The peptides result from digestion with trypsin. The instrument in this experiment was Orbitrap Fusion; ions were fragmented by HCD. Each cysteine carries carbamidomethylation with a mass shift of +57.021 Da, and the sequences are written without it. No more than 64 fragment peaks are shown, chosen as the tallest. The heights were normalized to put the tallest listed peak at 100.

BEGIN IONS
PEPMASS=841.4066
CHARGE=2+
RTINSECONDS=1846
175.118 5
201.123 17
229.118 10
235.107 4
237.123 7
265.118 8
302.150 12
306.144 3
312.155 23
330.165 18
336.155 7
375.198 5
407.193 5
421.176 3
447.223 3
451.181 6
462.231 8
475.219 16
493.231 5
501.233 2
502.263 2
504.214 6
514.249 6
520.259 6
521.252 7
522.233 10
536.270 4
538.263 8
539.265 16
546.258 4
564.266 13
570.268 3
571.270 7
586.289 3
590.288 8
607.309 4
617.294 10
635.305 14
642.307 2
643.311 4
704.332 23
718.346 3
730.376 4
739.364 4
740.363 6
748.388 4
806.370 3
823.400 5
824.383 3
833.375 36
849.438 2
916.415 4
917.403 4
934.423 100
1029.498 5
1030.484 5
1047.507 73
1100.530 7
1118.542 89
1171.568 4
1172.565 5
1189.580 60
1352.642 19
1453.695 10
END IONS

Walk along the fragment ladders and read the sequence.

The neutral mass is 1680.799 Da for the 2+ precursor at m/z 841.4066.

The y ladder begins at 19.018 (water plus a proton) and is read from the C-terminus:
y1 175.118: +156.100 = R
y3 375.198: +200.080 = perhaps A + E (order unknown)
y4 462.231: +87.033 = S
y5 590.288: +128.057 = Q
y6 704.332: +114.044 = N
y7 833.375: +129.043 = E
y8 934.423: +101.048 = T
y9 1047.507: +113.084 = L/I
y10 1118.542: +71.035 = A
y11 1189.580: +71.038 = A
y12 1352.642: +163.062 = Y
y13 1453.695: +101.053 = T
Taking the last y ion from MH+ leaves 228.11 = perhaps D + L/I, or E + V, or M + P (order unknown)

b ions read from the N-terminal end; the starting point is a proton (1.007):
b2 229.118: +228.111 = perhaps D + L/I, or E + V, or M + P (order unknown)
b3 330.165: +101.047 = T
b4 493.231: +163.066 = Y
b5 564.266: +71.035 = A
b6 635.305: +71.039 = A
b7 748.388: +113.083 = L/I
b8 849.438: +101.050 = T

Partial sequence: [gap 228.111]TYAALTENQS[gap 200.080]R. I and L are not distinguished.

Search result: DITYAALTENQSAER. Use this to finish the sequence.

DI accounts for the 228.111 gap (calc. 228.111).
AE accounts for the 200.080 gap (calc. 200.080).
The peptide's calculated mass is 1680.795 Da.

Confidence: 0.99
Fragment assignments: 175.118: y1; 201.123: a2; 229.118: b2; 235.107: YA internal; 237.123: TY-CO internal; 265.118: TY internal; 306.144: YAA internal; 312.155: b3-H2O; 330.165: b3; 336.155: TYA internal; 375.198: y3; 407.193: TYAA internal; 462.231: y4; 475.219: b4-H2O; 493.231: b4; 536.270: a5; 546.258: b5-H2O; 564.266: b5; 586.289: y11-H2O++; 590.288: y5; 607.309: a6; 617.294: b6-H2O; 635.305: b6; 704.332: y6; 718.346: y13-H2O++; 730.376: b7-H2O; 748.388: b7; 833.375: y7; 849.438: b8; 916.415: y8-H2O; 917.403: y8-NH3; 934.423: y8; 1029.498: y9-H2O; 1030.484: y9-NH3; 1047.507: y9; 1100.530: y10-H2O; 1118.542: y10; 1171.568: y11-H2O; 1172.565: y11-NH3; 1189.580: y11; 1352.642: y12; 1453.695: y13